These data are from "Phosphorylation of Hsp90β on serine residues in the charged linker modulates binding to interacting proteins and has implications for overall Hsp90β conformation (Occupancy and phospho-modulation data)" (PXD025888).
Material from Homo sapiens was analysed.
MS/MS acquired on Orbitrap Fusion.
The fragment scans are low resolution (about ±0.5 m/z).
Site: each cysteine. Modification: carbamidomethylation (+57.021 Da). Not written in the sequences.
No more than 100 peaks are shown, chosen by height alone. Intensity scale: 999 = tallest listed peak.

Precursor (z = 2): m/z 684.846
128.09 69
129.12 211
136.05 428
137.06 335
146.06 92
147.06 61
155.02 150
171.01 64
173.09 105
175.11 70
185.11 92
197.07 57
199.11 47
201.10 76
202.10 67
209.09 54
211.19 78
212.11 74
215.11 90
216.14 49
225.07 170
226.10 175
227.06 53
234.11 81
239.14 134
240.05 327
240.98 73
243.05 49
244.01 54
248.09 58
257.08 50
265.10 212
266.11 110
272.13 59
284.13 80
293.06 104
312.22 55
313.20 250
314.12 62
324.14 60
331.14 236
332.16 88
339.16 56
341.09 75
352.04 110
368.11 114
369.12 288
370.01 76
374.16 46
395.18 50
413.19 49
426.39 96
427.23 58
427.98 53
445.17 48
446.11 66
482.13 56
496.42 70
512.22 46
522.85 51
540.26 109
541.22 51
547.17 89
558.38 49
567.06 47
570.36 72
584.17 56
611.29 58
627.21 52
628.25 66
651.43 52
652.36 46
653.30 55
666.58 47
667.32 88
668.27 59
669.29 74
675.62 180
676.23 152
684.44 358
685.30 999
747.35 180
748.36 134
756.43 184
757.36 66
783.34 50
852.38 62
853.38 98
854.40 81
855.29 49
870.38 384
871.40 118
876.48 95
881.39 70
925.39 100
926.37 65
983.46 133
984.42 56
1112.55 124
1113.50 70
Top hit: QQEINSENLSAK(+8.01)
Confidence in the match: 0.99
Formula: C49[13C]6H93N15[15N]2O23
Monoisotopic mass: 1367.6772 Da
Share of listed intensity explained: 31%
Cleavages seen: 9 of 11
Protein match: N-alpha-acetyltransferase 16, NatA auxiliary subunit (NAA16, Q6N069)
Location: 579-590
Organism: Homo sapiens
Precursor neutral mass: 1367.677 Da
Residues the ladder does not order: N8-L9
Interpreted peaks:
155.02: y1 +K(+8.01)
226.10: y2 +A
313.20: y3 +S
540.26: y5 +NL
669.29: y6 +E
756.43: y7 +S
870.38: y8 +N
983.46: y9 +I
1112.55: y10 +E
257.08: b2 +QQ
209.09: y2-NH3
852.38: y8-H2O
853.38: y8-NH3
239.14: b2-H2O
240.05: b2-NH3
368.11: b3-H2O
369.12: b3-NH3
482.13: b4-NH3
925.39: b8-H2O
675.62: parent-H2O²⁺
370.01: b3-NH3 13C
541.22: y5 13C
757.36: y7 13C
871.40: y8 13C
984.42: y9 13C
1113.50: y10 13C